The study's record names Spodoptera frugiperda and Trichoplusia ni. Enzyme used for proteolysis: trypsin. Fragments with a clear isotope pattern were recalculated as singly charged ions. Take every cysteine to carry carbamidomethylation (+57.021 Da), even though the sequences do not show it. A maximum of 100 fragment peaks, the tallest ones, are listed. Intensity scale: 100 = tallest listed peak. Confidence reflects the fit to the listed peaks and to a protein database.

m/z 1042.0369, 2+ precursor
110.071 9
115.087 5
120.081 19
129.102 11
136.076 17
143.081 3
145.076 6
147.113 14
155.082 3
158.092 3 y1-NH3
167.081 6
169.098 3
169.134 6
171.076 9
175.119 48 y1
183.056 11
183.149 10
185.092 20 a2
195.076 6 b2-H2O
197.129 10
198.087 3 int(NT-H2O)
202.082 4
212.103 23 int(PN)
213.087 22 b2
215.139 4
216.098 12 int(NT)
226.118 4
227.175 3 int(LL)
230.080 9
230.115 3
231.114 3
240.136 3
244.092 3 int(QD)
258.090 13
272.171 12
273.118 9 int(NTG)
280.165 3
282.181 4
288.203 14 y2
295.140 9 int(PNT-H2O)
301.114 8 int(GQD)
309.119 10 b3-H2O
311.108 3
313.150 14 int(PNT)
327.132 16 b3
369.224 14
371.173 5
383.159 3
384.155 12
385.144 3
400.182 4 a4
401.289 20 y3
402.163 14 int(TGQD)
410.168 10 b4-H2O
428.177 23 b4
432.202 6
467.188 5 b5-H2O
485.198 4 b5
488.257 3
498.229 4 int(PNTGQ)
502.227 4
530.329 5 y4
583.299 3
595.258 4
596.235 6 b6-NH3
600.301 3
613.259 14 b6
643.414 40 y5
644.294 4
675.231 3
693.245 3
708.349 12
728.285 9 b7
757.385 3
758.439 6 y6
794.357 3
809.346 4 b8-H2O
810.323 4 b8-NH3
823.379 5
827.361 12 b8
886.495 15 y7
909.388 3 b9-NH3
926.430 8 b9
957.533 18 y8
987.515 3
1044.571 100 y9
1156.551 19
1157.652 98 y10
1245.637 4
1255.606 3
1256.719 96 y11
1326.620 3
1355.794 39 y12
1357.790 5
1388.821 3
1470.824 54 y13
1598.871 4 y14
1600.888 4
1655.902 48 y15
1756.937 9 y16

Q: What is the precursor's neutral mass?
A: It is 2082.059 Da, since (m/z − 1.00728) × 2 gives that value.

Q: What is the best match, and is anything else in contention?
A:
* DPNTGQDVVLSAQDLELLR (confidence 99%)

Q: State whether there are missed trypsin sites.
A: No site was missed.

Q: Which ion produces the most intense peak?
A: The signal at m/z 1044.571 corresponds to y9, namely the last 9 residues (SAQDLELLR), charge 1+.

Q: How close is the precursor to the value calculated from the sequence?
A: The error is 0.0 ppm relative to the theoretical m/z of 1042.0369.